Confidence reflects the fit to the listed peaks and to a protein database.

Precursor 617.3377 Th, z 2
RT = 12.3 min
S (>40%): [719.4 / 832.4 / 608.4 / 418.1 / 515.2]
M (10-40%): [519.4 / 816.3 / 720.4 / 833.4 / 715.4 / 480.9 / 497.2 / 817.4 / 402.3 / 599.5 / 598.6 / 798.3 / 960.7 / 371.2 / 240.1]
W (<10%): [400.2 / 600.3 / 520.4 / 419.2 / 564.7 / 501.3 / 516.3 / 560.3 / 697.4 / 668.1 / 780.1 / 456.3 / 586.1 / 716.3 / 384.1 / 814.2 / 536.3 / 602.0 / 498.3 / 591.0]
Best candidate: SGEKITVTPSSK
How sure: 90%
Mods: none; Calculated mass: 1232.6612 Da; Error: -0.3 ppm; Matched intensity: 85%; Backbone bonds with an ion: 5 of 11; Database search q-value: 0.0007; Order not fixed by the main ion series: S1-E3, T6-V7, P9-K12
Peak labels: y4 at 418.1 | y5 at 519.4 | y7 at 719.4 | y8 at 832.4 | y9 at 960.7 | y9++ at 480.9 | b4 at 402.3 | b5 at 515.2 | b7 at 715.4 | b8 at 816.3 | y4-H2O at 400.2 | y5-H2O at 501.3 | b4-H2O at 384.1 | b5-H2O at 497.2 | b7-H2O at 697.4 | b8-H2O at 798.3 | prec-H2O++ at 608.4 | y4 M+1 at 419.2 | b5 M+1 at 516.3 | y5 M+1 at 520.4 | b7 M+1 at 716.3 | y7 M+1 at 720.4 | b8 M+1 at 817.4 | y8 M+1 at 833.4

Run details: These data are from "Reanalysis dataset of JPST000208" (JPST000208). Taxonomy: Homo sapiens. Conditions of this sample: material: cultured cells; health: colorectal cancer; mixed cell lines: SW480 (non-metastatic) and SW620 (metastatic). Digestion enzyme: trypsin. Acquisition instrument: LTQ Orbitrap Velos. Fragment m/z values are accurate only to about 0.5.